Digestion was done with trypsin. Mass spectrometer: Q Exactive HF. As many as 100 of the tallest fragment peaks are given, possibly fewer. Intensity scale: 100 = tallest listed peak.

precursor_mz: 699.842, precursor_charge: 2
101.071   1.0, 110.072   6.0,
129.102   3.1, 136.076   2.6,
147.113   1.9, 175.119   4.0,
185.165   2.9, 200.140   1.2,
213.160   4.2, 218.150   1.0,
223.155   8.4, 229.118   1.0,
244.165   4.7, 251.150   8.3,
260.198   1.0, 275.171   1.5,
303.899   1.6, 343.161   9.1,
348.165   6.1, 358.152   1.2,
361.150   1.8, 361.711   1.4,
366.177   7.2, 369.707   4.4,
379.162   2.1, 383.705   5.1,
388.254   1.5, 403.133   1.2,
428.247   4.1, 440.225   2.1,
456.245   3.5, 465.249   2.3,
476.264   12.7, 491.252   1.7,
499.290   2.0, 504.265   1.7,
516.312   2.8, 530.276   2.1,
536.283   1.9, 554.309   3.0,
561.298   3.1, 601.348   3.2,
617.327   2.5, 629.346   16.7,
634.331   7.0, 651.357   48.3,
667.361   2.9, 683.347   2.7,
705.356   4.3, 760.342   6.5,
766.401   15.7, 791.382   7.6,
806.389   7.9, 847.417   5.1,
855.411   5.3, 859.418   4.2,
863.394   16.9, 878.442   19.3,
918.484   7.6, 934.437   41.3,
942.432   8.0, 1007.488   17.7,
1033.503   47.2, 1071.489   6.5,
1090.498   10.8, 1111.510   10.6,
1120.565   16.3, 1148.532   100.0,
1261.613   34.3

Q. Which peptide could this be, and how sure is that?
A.
- HLDVAGGTGDVAMR	firm

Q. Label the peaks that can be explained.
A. y_1 (175.12), y_4 (476.26), y_8 (806.39), y_9 (863.39), y_10 (934.44), y_11 (1033.50), y_12 (1148.53), y_13 (1261.61), b_2 (251.15), b_3 (366.18), b_4 (465.25), b_5 (536.28), b_3-H2O (348.17), a_2 (223.16), internal LD (229.12), internal DVAG (343.16), imm(H) (110.07)